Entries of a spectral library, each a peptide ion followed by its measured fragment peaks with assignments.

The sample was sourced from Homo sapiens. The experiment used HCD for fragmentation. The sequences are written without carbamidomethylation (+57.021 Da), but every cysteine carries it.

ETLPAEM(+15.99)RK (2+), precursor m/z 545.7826
* (110.07 102)
* (129.10 41) "y(1)-H2O"
* (166.06 64)
* (175.12 65)
* (185.09 46)
* (195.08 79)
* (203.10 60) "a(2)"
* (213.09 392) "b(2)-H2O"
* (220.11 69)
* (231.10 223) "b(2)"
* (232.14 87)
* (237.13 240)
* (280.17 40)
* (326.17 219) "b(3)-H2O"
* (342.20 190) "y(6)-CH4SO^2+"
* (350.22 75)
* (374.19 838) "y(6)^2+"
* (398.74 41) "y(7)-CH4SO^2+"
* (430.74 189) "y(7)^2+"
* (450.25 67) "y(3)"
* (479.26 42)
* (497.26 162)
* (501.24 83)
* (504.78 150)
* (513.78 90) "parent-CH4SO^2+"
* (536.78 373) "parent-H2O^2+"
* (555.29 62)
* (556.24 47)
* (579.29 69) "y(4)"
* (586.33 47) "y(5)-CH4SO"
* (614.33 76)
* (619.28 78)
* (650.33 119) "y(5)"
* (683.38 455) "y(6)-CH4SO"
* (714.31 94)
* (743.37 170)
* (747.38 999) "y(6)"
* (807.40 58)
* (856.45 350)
* (860.46 70) "y(7)"
Estimated probability: 99%

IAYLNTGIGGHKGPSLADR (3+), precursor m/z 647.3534
* (110.07 122) "Imm-H"
* (111.21 105)
* (136.08 980) "Imm-Y"
* (157.13 367) "a(2)"
* (175.12 437) "y(1)"
* (185.13 241) "b(2)"
* (207.11 93)
* (216.10 74) "NT internal"
* (249.16 376) "YL-CO internal"
* (277.15 84) "YL internal"
* (284.01 105)
* (303.17 257)
* (315.04 88)
* (348.19 260) "b(3)"
* (361.18 78) "y(3)"
* (444.85 270)
* (496.99 86)
* (548.29 87)
* (604.33 96) "y(12)^2+"
* (632.84 280) "y(13)^2+"
* (658.35 160) "y(6)"
* (674.87 99)
* (683.37 280) "y(14)^2+"
* (715.38 999) "y(7)"
* (723.37 74)
* (731.39 89) "y(15)-H2O^2+"
* (731.88 442) "y(15)-NH3^2+"
* (740.39 629) "y(15)^2+"
* (740.89 675) "y(15)^2+ 13C"
* (741.38 175)
* (796.93 237) "y(16)^2+"
* (797.43 313) "y(16)^2+ 13C"
* (843.47 211) "y(8)"
* (878.47 116) "y(17)^2+"
* (878.97 343)
* (913.99 116) "y(18)^2+"
* (914.48 295)
* (1094.57 318) "y(11)"
* (1265.68 77) "b(13)-NH3"
* (1878.90 74)
Estimated probability: 99%

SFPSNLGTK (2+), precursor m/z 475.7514
* (110.07 154)
* (120.08 154) "Imm-F"
* (129.07 76)
* (129.10 162) "y(1)-H2O"
* (136.08 55)
* (147.11 55) "y(1)"
* (153.07 77)
* (162.09 65)
* (171.11 94) "LG internal"
* (173.13 68)
* (175.12 176)
* (199.11 78)
* (207.11 999) "a(2)"
* (217.08 83)
* (235.11 87) "b(2)"
* (239.12 53)
* (267.12 65)
* (299.14 67) "PSN internal"
* (305.18 71) "y(3)"
* (347.18 68)
* (347.67 55)
* (358.70 668) "y(7)^2+"
* (369.14 93)
* (371.64 53)
* (372.65 66)
* (409.23 136)
* (427.18 76)
* (496.26 68)
* (499.30 109)
* (526.25 65)
* (532.31 86) "y(5)"
* (583.30 191)
* (619.34 260) "y(6)"
* (694.32 63)
* (698.39 62) "y(7)-H2O"
* (711.35 126)
* (716.40 850) "y(7)"
* (742.28 172)
* (744.29 149)
* (940.38 54)
Estimated probability: 99%

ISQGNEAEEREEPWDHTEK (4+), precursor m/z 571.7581
* (110.07 134) "Imm-H"
* (147.11 162) "y(1)"
* (171.11 178)
* (171.15 341)
* (173.13 355) "a(2)"
* (181.06 164)
* (201.12 332) "b(2)"
* (216.10 323) "SQ internal"
* (283.10 148)
* (377.20 164) "y(3)"
* (456.71 289) "y(7)^2+"
* (487.26 197)
* (511.30 169)
* (514.26 363) "y(4)"
* (515.77 461)
* (517.23 156)
* (517.48 209)
* (629.29 206) "b(6)"
* (674.36 352)
* (683.63 136)
* (689.30 563)
* (695.00 219)
* (700.96 141)
* (728.33 194) "y(11)^2+"
* (728.82 169)
* (773.43 230)
* (783.84 132) "y(12)-H2O^2+"
* (792.85 302) "y(12)^2+"
* (828.37 629) "b(14)^2+"
* (883.89 142) "y(14)-H2O^2+"
* (884.41 158)
* (892.89 282) "y(14)^2+"
* (902.47 148)
* (912.42 359) "y(7)"
* (949.91 158) "y(15)^2+"
* (950.42 207) "y(15)^2+ 13C"
* (969.41 152) "y(16)-H2O^2+"
* (978.42 999) "y(16)^2+"
* (1019.44 207)
* (1030.53 333)
Estimated probability: 99%